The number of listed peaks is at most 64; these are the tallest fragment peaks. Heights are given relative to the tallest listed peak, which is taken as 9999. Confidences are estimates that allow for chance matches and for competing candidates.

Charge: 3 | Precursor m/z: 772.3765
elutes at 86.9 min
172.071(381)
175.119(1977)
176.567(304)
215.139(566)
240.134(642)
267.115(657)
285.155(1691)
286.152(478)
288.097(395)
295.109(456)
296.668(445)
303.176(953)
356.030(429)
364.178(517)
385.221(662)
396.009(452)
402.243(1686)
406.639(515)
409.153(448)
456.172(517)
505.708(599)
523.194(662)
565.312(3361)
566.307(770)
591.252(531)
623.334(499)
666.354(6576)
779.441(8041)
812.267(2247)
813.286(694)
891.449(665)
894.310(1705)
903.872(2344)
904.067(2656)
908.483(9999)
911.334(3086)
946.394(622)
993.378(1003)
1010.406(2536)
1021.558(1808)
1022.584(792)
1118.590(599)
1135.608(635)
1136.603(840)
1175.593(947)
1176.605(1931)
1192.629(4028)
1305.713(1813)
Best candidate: M[Oxidation]FNNC[Carbamidomethyl]EVVLGNLEITYVQR
Assignment confidence: almost certain
PTMs: oxidation on M1 and carbamidomethylation on C5
Error: -0.4 ppm
Explained intensity: 79%
Bonds covered: 16 of 18
Observed mass: 2314.108 Da
Residues the ladder does not order: M1-F2, C5-E6
Peak identities:
- 172.071: int GN
- 175.119: y1
- 215.139: int IT
- 267.115: a2
- 285.155: int LGN
- 286.152: y2-NH3
- 295.109: b2
- 303.176: y2
- 385.221: y3-NH3
- 402.243: y3
- 409.153: b3
- 523.194: b4
- 565.312: y4
- 666.354: y5
- 779.441: y6
- 812.267: b6
- 891.449: y7-NH3
- 894.310: b7-NH3
- 908.483: y7
- 911.334: b7
- 993.378: b8-NH3
- 1010.406: b8
- 1021.558: y8
- 1118.590: y9-NH3
- 1135.608: y9
- 1136.603: y9 isotope
- 1175.593: y10-NH3
- 1192.629: y10
- 1305.713: y11

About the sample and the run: Origin (species): Homo sapiens. The sample: material: cells; genotype: wild type EGFR; extract: EGFR immunoprecipitate; method: AP-MS, Q Exactive. Digestion enzyme: trypsin. Spectra were acquired by HCD fragmentation.